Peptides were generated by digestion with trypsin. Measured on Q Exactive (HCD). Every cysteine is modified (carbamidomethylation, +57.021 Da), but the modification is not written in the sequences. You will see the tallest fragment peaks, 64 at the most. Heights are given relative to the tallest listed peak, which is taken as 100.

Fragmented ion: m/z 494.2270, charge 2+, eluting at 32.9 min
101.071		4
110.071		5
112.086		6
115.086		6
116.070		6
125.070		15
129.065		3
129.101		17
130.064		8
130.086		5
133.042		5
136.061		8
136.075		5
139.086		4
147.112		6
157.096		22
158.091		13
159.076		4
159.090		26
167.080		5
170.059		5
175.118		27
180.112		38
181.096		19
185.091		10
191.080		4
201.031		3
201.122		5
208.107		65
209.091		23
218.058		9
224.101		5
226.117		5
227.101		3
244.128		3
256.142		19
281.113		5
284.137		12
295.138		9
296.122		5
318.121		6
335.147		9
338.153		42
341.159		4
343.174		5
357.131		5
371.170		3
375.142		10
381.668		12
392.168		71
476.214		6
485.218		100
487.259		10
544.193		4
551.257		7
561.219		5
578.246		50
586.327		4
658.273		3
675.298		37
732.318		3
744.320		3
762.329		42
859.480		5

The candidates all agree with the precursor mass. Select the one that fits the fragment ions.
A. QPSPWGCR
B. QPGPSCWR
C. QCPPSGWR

QPSPWGCR, listed as A. For the b and y ions, the match counts are 9 for A, 4 for B and 1 for C.

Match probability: 0.99
Ion assignments: 485.218 [precursor-18(2+)], 392.168 [y3], 208.107 [b2-18], 578.246 [y4], 762.329 [y6], 338.153 [y5(2+)], 675.298 [y5], 175.118 [y1], 159.090 [immonium W], 209.091 [b2-17], 157.096 [int PS-28], 256.142 [int PW-28], 158.091 [y1-17], 284.137 [int PW], 381.668 [y6(2+)], 185.091 [int PS], 375.142 [y3-17], 335.147 [y2], 218.058 [int GC], 295.138 [b3-18], 318.121 [y2-17], 112.086 [immonium R-17], 226.117 [b2], 561.219 [y4-17], 281.113 [y4-17(2+)], 167.080 [int PS-18], 133.042 [immonium C(cam)], 296.122 [b3-17], 101.071 [a1], 341.159 [int PWG], 658.273 [y5-17], 371.170 [int SPW], 744.320 [y6-18]